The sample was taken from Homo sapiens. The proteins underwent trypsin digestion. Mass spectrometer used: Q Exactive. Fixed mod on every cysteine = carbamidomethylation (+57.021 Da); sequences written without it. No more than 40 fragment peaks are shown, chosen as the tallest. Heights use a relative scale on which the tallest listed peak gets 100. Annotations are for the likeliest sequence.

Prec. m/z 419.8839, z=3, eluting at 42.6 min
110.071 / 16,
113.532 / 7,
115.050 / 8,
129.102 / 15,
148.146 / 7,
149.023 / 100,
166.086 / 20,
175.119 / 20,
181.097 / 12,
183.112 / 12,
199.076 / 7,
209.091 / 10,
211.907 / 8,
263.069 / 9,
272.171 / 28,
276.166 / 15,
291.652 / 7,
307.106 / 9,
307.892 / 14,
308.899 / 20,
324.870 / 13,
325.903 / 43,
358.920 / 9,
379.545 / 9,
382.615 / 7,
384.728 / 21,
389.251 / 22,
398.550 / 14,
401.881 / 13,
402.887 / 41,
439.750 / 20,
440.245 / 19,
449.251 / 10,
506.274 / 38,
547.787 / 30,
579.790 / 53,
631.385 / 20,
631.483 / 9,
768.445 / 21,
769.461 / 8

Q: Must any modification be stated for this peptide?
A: Yes, record oxidation on M2 and a diglycine remnant of ubiquitin on K6.

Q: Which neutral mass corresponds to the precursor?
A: 1256.630 Da, where the mass equals 3 times (m/z − 1.00728).

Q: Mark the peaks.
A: y1 +R at 175.119, y2 +T at 276.166, y3 +L at 389.251, y4 +K(+114.04) at 631.385, y5 +H at 768.445, y5 2+ at 384.728, y7 2+ +DQ at 506.274, y8 2+ +M(+15.99) at 579.790, y6-H2O 2+ at 439.750, y6-NH3 2+ at 440.245, y8-CH4SO 2+ at 547.787, b2-CH4SO at 183.112, parent-CH4SO 3+ at 398.550, imm(H) at 110.071

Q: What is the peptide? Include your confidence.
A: VM(+15.99)DQHK(+114.04)LTR, probability 0.99

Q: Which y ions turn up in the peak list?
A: y1, y2, y3, y4, y5, y7 and y8.

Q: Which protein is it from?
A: Ezrin (EZR, P15311), residues 157 to 165.

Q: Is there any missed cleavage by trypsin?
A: None were missed.

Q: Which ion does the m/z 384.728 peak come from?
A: m/z 384.728: y5 2+, the last 5 residues (HKLTR), charge 2+.